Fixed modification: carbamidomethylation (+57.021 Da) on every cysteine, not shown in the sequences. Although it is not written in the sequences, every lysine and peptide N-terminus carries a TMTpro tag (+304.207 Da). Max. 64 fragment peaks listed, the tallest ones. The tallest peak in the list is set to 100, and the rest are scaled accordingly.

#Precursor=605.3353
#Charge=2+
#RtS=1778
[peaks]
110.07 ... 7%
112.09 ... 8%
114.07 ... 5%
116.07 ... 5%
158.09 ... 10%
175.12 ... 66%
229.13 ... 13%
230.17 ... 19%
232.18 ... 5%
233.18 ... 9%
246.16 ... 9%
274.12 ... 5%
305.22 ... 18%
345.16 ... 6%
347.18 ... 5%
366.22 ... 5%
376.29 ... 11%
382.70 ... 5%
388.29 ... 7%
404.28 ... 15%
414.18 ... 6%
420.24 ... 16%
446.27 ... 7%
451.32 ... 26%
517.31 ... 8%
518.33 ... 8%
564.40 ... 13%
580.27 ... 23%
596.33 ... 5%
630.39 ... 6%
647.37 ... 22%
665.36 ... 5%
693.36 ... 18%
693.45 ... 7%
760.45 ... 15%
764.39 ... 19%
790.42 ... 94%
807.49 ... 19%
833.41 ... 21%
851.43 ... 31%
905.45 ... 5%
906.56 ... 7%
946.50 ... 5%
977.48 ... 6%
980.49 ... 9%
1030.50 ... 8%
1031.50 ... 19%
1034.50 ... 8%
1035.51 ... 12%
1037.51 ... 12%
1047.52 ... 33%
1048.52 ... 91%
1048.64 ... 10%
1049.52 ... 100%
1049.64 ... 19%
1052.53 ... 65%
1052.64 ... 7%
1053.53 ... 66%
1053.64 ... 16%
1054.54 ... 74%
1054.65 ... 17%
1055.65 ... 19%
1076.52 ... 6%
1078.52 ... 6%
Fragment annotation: 175.12 -> y1; 246.16 -> y2; 446.27 -> y4; 517.31 -> y5; 630.39 -> y6; 790.42 -> y7; 420.24 -> b1; 580.27 -> b2; 693.36 -> b3; 764.39 -> b4; 851.43 -> b5; 158.09 -> y1-NH3; 229.13 -> y2-NH3; 833.41 -> b5-H2O; 946.50 -> b6-H2O; 665.36 -> a3; 596.33 -> prec-H2O++; 345.16 -> CLA internal; 112.09 -> imm(R-NH3); 305.22 -> cleaved tag
Interpretation: DCLASIAR
P(correct): 99%
Mods: only the fixed ones
Chemical formula: C44[13C]7H89N13[15N]2O16S
Calculated monoisotopic mass: 1208.6508 Da
Precursor error: +4.3 ppm
Share of listed intensity explained: 32%
Backbone bonds with an ion: 7 of 7
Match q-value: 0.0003
From protein: Tubulin--tyrosine ligase-like protein 12 (TTLL12, Q14166)
Protein positions: 369-376
Order taken from the database: none

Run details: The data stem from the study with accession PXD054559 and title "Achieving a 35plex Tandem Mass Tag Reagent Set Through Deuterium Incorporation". Taxon: Homo sapiens. Experimental condition: material: cells. The sample was digested using trypsin. Precursor fragmentation: HCD.